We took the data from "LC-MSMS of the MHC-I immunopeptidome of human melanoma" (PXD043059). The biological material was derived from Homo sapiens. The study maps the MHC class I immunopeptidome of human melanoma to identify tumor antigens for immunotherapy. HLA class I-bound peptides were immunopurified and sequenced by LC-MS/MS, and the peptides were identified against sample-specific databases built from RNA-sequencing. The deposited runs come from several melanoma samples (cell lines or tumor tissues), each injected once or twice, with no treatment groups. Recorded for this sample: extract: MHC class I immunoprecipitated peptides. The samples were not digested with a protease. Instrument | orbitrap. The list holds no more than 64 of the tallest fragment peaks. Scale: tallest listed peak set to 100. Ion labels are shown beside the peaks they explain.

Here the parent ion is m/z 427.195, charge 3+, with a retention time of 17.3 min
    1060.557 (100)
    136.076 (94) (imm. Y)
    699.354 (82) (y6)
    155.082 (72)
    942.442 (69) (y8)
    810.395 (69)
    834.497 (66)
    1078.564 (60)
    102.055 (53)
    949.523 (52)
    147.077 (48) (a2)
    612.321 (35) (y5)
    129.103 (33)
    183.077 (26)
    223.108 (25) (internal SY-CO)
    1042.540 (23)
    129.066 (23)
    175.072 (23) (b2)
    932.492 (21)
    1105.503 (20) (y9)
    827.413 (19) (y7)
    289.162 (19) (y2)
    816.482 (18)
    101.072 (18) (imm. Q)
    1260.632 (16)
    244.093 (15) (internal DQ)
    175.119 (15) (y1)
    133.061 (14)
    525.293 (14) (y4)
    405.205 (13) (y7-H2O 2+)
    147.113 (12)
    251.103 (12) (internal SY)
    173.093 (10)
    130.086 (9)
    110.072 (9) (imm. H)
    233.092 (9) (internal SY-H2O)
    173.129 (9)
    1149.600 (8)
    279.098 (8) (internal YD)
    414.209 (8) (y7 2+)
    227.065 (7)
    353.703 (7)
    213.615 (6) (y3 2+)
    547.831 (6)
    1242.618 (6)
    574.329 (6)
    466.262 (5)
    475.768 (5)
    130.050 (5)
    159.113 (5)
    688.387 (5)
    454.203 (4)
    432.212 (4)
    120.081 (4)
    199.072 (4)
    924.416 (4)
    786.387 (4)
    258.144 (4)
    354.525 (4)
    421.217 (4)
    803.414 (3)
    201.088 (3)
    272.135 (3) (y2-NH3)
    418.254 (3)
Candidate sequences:
  SSYDQSSVHNR 99%
Formula: C51H78N18O21; Theoretical neutral mass: 1278.5589 Da; Share of listed intensity explained: 41%; Bonds covered: 9 of 10; Protein's organism: Homo sapiens